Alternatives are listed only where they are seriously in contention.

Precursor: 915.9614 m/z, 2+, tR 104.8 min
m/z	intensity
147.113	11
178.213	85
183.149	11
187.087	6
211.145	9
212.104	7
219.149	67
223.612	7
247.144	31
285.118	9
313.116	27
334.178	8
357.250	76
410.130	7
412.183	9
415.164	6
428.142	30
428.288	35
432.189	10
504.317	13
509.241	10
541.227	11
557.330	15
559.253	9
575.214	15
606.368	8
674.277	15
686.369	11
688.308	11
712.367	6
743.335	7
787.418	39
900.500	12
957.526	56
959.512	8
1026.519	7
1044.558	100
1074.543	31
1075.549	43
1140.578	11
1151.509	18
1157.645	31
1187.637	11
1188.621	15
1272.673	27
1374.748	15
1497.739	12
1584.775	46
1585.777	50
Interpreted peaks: 147.113 y1 +K; 357.250 y3 +PL; 428.288 y4 +A; 557.330 y5 +E; 686.369 y6 +E; 787.418 y7 +T; 900.500 y8 +I; 957.526 y9 +G; 1044.558 y10 +S; 1157.645 y11 +L; 1272.673 y12 +D; 1497.739 y15 +N(-nh3)GA; 1584.775 y16 +S; 247.144 b2 +VF; 334.178 b3 +S; 559.253 b6 +N(-nh3)GA; 674.277 b7 +D; 219.149 a2; 183.149 int. PL-CO; 211.145 int. PL; 313.116 int. SN(-nh3)GA; 1585.777 y16 M+1
Best candidate: VFSN(-nh3)GADLSGITEEAPLK
ID confidence: 0.70
Precursor neutral mass: 1829.908 Da

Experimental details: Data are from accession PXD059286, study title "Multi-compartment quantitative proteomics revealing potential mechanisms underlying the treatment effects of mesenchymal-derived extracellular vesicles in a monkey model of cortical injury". The material is from Macaca mulatta. The sample: material: depleted plasma; health: cortical injury of primary motor cortex; time: 14 days after injury (before second infusion). The proteins were cleaved with trypsin. Fragment spectra were generated by HCD and measured on Orbitrap Fusion Lumos.